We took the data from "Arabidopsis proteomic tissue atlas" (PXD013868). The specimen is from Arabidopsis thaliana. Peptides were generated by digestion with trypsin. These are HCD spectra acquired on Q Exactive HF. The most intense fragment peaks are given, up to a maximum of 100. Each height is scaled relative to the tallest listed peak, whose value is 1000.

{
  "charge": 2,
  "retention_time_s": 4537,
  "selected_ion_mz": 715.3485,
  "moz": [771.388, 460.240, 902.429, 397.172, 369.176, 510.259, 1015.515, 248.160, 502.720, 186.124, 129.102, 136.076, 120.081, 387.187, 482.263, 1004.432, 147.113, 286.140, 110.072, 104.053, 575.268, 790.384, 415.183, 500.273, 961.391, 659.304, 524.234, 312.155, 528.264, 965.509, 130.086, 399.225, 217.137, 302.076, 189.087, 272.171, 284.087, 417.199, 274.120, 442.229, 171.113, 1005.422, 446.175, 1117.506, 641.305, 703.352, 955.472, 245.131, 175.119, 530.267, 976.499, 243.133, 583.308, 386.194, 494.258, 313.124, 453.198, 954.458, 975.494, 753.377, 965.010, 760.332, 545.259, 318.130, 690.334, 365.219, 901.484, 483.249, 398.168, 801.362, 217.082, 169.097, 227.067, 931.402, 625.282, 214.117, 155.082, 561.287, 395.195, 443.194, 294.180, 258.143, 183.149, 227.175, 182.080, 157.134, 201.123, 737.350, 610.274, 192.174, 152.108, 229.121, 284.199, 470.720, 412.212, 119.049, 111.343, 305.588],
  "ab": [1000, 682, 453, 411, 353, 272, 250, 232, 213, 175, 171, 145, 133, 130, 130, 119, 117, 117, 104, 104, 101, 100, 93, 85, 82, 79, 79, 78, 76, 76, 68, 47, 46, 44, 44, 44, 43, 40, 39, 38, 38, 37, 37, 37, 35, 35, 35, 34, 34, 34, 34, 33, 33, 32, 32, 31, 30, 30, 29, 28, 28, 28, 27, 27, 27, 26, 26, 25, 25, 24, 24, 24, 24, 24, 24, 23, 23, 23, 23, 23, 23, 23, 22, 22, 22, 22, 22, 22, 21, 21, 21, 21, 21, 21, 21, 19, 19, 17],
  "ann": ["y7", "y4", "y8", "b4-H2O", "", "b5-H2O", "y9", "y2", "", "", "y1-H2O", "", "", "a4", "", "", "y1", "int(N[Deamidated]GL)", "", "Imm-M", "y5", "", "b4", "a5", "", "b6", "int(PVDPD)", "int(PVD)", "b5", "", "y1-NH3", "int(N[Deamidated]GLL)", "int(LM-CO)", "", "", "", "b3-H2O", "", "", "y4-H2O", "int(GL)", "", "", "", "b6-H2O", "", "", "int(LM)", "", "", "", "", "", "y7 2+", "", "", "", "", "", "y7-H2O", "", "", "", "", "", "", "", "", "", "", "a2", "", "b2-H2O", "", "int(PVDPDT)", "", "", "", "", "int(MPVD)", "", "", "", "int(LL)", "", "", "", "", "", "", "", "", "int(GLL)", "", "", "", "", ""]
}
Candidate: EN[Deamidated]GLLMPVDPDTK
Conf.: 98%
Runners-up: none found
PTMs: deamidation on N2 | Formula: C61H100N14O23S | Calculated mass: 1428.6806 Da | Intensity explained: 62% | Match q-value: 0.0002